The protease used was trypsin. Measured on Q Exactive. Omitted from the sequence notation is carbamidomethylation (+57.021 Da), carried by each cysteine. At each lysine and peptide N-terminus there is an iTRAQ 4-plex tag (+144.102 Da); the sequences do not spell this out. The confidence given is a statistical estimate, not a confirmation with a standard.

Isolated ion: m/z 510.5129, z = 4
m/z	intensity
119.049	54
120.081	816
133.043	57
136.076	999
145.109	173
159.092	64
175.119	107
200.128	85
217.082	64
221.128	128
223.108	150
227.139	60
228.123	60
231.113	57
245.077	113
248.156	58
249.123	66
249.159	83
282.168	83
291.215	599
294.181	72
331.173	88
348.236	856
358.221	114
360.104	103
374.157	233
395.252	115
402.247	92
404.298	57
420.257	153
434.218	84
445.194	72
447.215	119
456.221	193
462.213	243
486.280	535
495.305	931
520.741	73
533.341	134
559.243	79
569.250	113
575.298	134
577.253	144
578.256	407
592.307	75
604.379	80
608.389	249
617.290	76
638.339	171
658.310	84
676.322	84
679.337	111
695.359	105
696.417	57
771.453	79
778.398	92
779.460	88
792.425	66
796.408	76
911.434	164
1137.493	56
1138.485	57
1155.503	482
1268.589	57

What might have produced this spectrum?
HLNEGTDEDIYLFGK
Conf.: almost certain

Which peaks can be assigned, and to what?
Imm-Y (136.076), y3 (495.305), y2 (348.236), Imm-F (120.081), y1 (291.215), b9 (1155.503), b9^2+ (578.256), y4 (608.389), b7^2+ (456.221), intact tag (145.109), b4 (638.339), b7 (911.434), b7-H2O^2+ (447.215), b2 (395.252), internal-DE (245.077), b9-H2O^2+ (569.250), b5 (695.359), internal-DED (360.104), b6-H2O (778.398), b1 (282.168), y5 (771.453), b6 (796.408), b8^2+ (520.741), internal-TD (217.082), y3^2+ (248.156), b9-NH3 (1138.485), b10 (1268.589), b9-H2O (1137.493)

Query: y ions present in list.
y1, y2, y3, y4 and y5.

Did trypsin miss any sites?
It has none.